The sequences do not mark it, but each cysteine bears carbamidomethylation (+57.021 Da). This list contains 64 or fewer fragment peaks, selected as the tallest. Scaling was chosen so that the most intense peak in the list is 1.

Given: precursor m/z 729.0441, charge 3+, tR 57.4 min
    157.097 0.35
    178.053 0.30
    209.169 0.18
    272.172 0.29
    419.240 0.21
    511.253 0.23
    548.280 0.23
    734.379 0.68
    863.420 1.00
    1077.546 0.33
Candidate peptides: {"GVEPAAAEALAQTLESVEFPR": 0.90}
Intensity explained: 81%; Backbone bonds with an ion: 7 of 20; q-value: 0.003; Neutral mass: 2184.110 Da; Order not fixed by the main ion series: G1-V2, E3-Q12, T13-L14, S16-V17, P20-R21
Ion assignments: y2 +PR at 272.172, y3 +F at 419.240, y4 +E at 548.280, y6 +SV at 734.379, y7 +E at 863.420, y9 +TL at 1077.546, b2 +GV at 157.097

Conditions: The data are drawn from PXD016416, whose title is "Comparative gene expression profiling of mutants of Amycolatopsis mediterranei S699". Organism: Amycolatopsis mediterranei S699. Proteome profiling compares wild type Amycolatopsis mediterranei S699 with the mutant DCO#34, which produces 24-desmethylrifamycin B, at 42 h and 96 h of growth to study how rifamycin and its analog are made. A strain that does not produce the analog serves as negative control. Enzymatic digestion was performed using trypsin. These spectra were measured on Q Exactive.